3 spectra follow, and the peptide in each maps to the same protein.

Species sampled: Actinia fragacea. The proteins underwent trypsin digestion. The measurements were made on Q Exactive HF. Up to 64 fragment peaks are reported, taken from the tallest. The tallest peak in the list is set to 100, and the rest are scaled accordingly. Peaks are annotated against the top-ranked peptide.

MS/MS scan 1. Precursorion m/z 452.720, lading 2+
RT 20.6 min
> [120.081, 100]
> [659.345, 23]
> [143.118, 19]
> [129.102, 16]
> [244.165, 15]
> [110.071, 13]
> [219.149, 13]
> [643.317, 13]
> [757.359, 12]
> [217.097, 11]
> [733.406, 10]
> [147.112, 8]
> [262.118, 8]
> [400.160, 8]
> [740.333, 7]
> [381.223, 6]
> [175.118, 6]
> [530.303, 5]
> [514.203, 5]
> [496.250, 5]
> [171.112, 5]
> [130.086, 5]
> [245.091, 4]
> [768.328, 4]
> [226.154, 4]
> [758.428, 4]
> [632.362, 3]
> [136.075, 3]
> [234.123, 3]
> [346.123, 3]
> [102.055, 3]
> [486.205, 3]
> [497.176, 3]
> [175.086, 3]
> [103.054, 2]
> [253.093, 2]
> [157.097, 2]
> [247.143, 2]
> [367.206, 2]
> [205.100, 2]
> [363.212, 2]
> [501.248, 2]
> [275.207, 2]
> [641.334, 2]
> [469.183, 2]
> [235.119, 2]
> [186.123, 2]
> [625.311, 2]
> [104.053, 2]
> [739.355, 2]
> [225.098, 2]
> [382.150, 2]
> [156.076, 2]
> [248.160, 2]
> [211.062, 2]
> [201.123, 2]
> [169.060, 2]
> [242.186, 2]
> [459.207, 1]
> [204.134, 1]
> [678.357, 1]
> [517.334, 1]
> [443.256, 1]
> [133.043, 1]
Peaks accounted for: 147.112 is y1 +K | 244.165 is y2 +P | 381.223 is y3 +H | 496.250 is y4 +D | 643.317 is y5 +F | 757.359 is y6 +N | 262.118 is b2 +FN | 129.102 is y1-H2O | 130.086 is y1-NH3 | 226.154 is y2-H2O | 363.212 is y3-H2O | 625.311 is y5-H2O | 739.355 is y6-H2O | 740.333 is y6-NH3 | 245.091 is b2-NH3 | 234.123 is a2 | 225.098 is DH-CO internal | 235.119 is HP internal | 253.093 is DH internal | 400.160 is FDH internal | 514.203 is NFDH internal | 110.071 is immonium H | 120.081 is immonium F
Call: FNFDHPK
ID confidence: confident
Alternative assignments: nothing close

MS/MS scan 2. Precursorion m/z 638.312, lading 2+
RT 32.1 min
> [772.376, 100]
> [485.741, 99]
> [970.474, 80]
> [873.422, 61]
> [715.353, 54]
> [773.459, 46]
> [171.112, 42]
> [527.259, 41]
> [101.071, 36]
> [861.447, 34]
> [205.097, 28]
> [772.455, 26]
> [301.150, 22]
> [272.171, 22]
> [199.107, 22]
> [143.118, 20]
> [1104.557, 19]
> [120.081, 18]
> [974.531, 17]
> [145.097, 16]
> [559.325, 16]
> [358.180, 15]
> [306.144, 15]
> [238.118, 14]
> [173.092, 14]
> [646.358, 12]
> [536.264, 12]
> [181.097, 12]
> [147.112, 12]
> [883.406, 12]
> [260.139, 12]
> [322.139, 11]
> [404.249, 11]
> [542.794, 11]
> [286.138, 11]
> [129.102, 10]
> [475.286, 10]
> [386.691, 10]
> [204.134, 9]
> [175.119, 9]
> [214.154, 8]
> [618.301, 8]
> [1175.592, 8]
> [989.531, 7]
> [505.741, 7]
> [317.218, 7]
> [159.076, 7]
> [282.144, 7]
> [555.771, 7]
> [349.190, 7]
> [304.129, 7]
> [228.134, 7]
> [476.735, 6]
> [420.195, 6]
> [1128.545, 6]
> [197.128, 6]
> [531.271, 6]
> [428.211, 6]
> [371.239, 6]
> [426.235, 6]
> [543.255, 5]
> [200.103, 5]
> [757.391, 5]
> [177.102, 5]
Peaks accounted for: 175.119 is y1 +R | 272.171 is y2 +P | 371.239 is y3 +V | 531.271 is y4 +C[Carbamidomethyl] | 618.301 is y5 +S | 715.353 is y6 +P | 358.180 is y6++ | 772.376 is y7 +G | 386.691 is y7++ | 873.422 is y8 +T | 970.474 is y9 +P | 485.741 is y9++ | 536.264 is y10++ +T | 1128.545 is y11 +G | 205.097 is b2 +FG | 306.144 is b3 +T | 428.211 is y8-H2O++ | 476.735 is y9-H2O++ | 527.259 is y10-H2O++ | 555.771 is y11-H2O++ | 543.255 is b6-H2O | 177.102 is a2 | 159.076 is GT internal | 171.112 is TP-CO internal | 181.097 is TP-H2O internal | 197.128 is VP internal | 199.107 is TP internal | 120.081 is immonium F
Call: FGTPTGPSC[Carbamidomethyl]VPR
ID confidence: confident
Alternative assignments: nothing close

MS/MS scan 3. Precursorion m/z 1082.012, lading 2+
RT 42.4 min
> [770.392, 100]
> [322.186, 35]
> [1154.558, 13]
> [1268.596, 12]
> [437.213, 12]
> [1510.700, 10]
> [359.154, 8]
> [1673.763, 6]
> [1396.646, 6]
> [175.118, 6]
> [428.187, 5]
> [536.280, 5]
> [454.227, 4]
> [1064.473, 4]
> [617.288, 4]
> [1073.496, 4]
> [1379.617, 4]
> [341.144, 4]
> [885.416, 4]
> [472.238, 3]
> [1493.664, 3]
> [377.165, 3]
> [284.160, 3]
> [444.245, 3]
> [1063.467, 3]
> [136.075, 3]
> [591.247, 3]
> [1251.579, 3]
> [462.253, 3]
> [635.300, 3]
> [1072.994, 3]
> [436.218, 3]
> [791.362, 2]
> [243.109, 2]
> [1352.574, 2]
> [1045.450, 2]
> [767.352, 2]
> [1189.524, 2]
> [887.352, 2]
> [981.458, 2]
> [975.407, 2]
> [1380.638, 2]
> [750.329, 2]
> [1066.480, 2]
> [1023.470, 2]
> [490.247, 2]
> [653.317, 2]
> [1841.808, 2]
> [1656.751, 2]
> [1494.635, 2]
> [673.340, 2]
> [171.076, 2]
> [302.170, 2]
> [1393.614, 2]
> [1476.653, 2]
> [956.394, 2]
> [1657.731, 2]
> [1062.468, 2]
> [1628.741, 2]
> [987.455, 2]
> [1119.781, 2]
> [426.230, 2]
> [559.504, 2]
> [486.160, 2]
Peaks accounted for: 175.118 is y1 +R | 322.186 is y2 +F | 437.213 is y3 +D | 536.280 is y4 +V | 673.340 is y5 +H | 770.392 is y6 +P | 885.416 is y7 +D | 1154.558 is y10 +APT | 1268.596 is y11 +N | 1396.646 is y12 +Q | 1510.700 is y13 +N | 1673.763 is y14 +Y | 377.165 is b4 | 490.247 is b5 +L | 653.317 is b6 +Y | 767.352 is b7 +N | 1393.614 is b13 | 1841.808 is b17 | 1066.480 is y9-NH3 | 1251.579 is y11-NH3 | 1379.617 is y12-NH3 | 1493.664 is y13-NH3 | 1656.751 is y14-NH3 | 171.076 is b2-H2O | 359.154 is b4-H2O | 472.238 is b5-H2O | 635.300 is b6-H2O | 750.329 is b7-NH3 | 1062.468 is b10-H2O | 1063.467 is b10-NH3 | 462.253 is a5 | 1072.994 is precursor-H2O++ | 1073.496 is precursor-NH3++ | 243.109 is NQ internal | 284.160 is TSL-H2O internal | 302.170 is TSL internal | 428.187 is NQNA internal | 136.075 is immonium Y
Call: TSTSLYNQNAPTDPHVDFR
ID confidence: confident
Alternative assignments: nothing close

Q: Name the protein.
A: Amine oxidase (LOC116304360, A0A6P8IS17, Actinia tenebrosa).

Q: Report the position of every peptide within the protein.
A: FNFDHPK (253-259), TSTSLYNQNAPTDPHVDFR (318-336), FGTPTGPSCVPR (415-426).

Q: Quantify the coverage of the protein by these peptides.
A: They cover 9% of the protein, 38 of its 437 residues.